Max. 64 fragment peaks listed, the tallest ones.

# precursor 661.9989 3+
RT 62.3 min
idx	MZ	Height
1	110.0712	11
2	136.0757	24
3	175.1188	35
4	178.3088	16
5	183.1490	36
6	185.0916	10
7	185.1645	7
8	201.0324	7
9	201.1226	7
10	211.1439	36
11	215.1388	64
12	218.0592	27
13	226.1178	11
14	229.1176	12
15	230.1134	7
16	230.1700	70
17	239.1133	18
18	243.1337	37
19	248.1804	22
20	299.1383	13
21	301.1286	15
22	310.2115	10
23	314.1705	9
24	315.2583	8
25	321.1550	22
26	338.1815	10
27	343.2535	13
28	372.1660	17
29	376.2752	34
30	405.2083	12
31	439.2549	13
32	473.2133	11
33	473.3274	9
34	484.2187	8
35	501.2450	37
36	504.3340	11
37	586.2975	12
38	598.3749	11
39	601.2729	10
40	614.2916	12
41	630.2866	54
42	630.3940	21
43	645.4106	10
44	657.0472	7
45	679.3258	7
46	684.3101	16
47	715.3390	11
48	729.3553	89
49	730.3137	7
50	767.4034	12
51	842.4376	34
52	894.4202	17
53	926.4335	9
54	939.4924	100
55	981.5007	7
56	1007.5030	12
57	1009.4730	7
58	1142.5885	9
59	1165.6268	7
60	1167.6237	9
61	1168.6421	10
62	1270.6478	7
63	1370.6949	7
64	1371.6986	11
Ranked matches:
1. LEAYHTQTTPLVEYYR (confidence 0.99)
Formula: C91H134N22O28; Monoisotopic mass: 1982.9738 Da; Intensity explained: 63%; Bonds covered: 11 of 15; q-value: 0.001; From protein: Adenylate kinase 2, mitochondrial (Ak2, Q9WTP6); Residues: 187-202; Species: Mus musculus; Neutral mass: 1982.975 Da; Stretches of unproven order: L1-E2, Y4-H5, Q7-T9
Ion assignments: y1 175.1188, y2 338.1815, y3 501.2450, y4 630.2866, y5 729.3553, y6 842.4376, y7 939.4924, y11 1370.6949, b2 243.1337, b3 314.1705, b5 614.2916, b6 715.3390, y2-NH3 321.1550, y3-NH3 484.2187, b8-H2O 926.4335, a2 215.1388, a5 586.2975, PL-CO internal 183.1490, VE-CO internal 201.1226, PL internal 211.1439, VE internal 229.1176, TQ internal 230.1134, HT internal 239.1133, YH internal 301.1286, PLV internal 310.2115, AYH internal 372.1660, PLVE internal 439.2549, AYHT internal 473.2133, imm(H) 110.0712, imm(Y) 136.0757, y11 iso1 1371.6986

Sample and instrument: Source species: Mus musculus. Recorded for this sample: material: jejunal tissue. The digesting enzyme was trypsin. Instrument: Orbitrap Fusion Lumos; fragmentation: HCD.